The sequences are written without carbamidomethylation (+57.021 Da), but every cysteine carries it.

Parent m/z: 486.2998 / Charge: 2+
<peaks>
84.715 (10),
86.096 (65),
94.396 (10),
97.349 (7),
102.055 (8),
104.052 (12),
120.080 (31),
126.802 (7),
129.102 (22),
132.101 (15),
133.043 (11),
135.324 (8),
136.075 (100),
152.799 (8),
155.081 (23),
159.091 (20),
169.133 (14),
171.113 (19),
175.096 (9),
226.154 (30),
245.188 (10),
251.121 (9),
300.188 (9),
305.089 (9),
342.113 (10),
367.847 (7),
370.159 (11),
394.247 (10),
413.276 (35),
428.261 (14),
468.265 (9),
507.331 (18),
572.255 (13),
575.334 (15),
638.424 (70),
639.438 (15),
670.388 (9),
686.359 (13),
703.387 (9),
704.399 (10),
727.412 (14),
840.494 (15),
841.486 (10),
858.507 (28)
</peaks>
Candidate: IGYPKPALL
Est. probability: 0.99
Theoretical neutral mass: 970.5852 Da | Cleavages seen: 6 of 8 | From protein: Tryptophan--tRNA ligase, cytoplasmic (WARS1, P23381) | Location: 327-335 | Species: Homo sapiens | Precursor neutral mass: 970.585 Da | Stretches of unproven order: P4-K5, P6-A7
Fragment annotation:
y1: 132.101
y2: 245.188
y4: 413.276
y6: 638.424
y8: 858.507
b2: 171.113
b7: 727.412
b8: 840.494
y8-NH3: 841.486
internal PK: 226.154
internal PKPA: 394.247
internal PKPAL: 507.331
imm L/I: 86.096
imm Y: 136.075

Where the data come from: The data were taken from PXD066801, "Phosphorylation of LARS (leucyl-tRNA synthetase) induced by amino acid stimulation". Sample origin: Homo sapiens. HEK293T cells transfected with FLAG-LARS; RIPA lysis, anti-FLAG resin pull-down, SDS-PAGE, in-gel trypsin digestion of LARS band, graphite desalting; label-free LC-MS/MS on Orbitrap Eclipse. Sample conditions: strain: HEK293T; material: cells; genotype: overexpression of FLAG-tagged LARS; extract: anti-FLAG affinity purification, in-gel digest of LARS band. Digestion enzyme: trypsin. MS/MS acquired on Orbitrap Eclipse.